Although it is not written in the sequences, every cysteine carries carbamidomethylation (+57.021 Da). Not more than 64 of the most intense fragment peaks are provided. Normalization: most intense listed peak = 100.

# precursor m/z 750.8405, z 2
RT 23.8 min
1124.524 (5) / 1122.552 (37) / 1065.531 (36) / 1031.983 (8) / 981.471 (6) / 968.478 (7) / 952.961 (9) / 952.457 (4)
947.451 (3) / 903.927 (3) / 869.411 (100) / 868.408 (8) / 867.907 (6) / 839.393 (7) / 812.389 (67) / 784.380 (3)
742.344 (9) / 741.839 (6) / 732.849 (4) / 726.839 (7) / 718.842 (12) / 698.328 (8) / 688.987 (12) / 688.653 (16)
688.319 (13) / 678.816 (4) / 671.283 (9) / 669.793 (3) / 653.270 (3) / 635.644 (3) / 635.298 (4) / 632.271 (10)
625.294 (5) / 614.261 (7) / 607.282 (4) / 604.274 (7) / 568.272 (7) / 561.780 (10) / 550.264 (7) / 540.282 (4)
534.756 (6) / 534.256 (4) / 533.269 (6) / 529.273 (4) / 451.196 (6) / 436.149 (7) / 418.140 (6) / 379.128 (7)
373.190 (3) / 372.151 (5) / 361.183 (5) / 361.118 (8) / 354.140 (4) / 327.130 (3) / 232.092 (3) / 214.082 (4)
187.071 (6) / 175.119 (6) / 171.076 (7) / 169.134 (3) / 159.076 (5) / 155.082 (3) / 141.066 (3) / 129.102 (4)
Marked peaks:
y1 175.119
y3 361.183
y5 529.273
y8 812.389
y9 869.411
y10 968.478
y11 1065.531
y11^2+ 533.269
y12 1122.552
y12^2+ 561.780
y13^2+ 635.298
y14^2+ 678.816
b3 232.092
b4 379.128
b5 436.149
b7 632.271
b3-18 214.082
b4-18 361.118
b5-64 372.151
b5-18 418.140
b7-64 568.272
b7-18 614.261
b8-64 625.294
b8-18 671.283
a7 604.274
precursor-64^2+ 718.842
precursor-18^2+ 741.839
internal GP 155.082
internal GE-28 159.076
internal GP[Oxidation] 171.076
internal GE 187.071
precursor-18^2+ isotope 742.344
Peptide candidates:
  SGSM[Oxidation]GPVGP[Oxidation]P[Oxidation]GPAGER, probability 0.70
Precursor neutral mass: 1499.666 Da

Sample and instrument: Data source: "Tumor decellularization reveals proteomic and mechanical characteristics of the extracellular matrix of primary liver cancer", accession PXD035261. The origin of the sample is Homo sapiens. The study characterizes the extracellular matrix of primary liver cancers (hepatocellular carcinoma and cholangiocarcinoma) by decellularizing tumor and adjacent liver tissue and profiling the matrix proteome, alongside mechanical testing. Tumor and adjacent non-tumor matrix scaffolds from patients were analyzed by label-free proteomics, some with repeat injections. The protease used was trypsin. Setup: Orbitrap Fusion Lumos, HCD.